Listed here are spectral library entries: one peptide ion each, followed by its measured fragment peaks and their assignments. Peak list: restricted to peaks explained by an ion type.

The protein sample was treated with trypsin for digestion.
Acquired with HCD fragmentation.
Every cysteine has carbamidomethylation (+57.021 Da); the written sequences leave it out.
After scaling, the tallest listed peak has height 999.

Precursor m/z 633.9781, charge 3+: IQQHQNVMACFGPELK
147.112/126 <y1>
155.081/56 <internal-GP>
204.079/30 <internal-AC-CO>
215.140/28 <internal-EL-CO>
225.124/32 <b2-NH3>
227.102/173 <internal-PE>
232.075/50 <internal-AC>
242.150/143 <b2>
243.133/33 <internal-EL>
245.128/30 <b4-H2O 2+>
260.196/219 <y2>
266.125/46 <internal-QH>
284.124/201 <internal-GPE>
340.187/68 <internal-PEL>
345.696/32 <y6 2+>
366.673/39 <b6-NH3 2+>
375.187/448 <b6 2+>
397.209/60 <internal-GPEL>
416.214/39 <b7-NH3 2+>
424.723/284 <b7 2+>
425.714/43 <y7 2+>
431.189/69 <internal-FGPE>
486.290/469 <y4>
508.228/60 <internal-QHQN>
525.754/47 <b9 2+>
543.313/753 <y5>
690.383/646 <y6>
732.339/117 <b6-NH3>
749.364/608 <b6>
820.891/43 <y14-H2O 2+>
831.416/131 <b7-NH3>
848.434/556 <b7>
850.413/667 <y7>
921.446/999 <y8>
979.476/55 <b8>
980.477/55 <b8 isotope>
1033.488/51 <b9-NH3>
1050.512/72 <b9>
1052.495/581 <y9>
1151.562/41 <y10>
Estimated confidence: 99%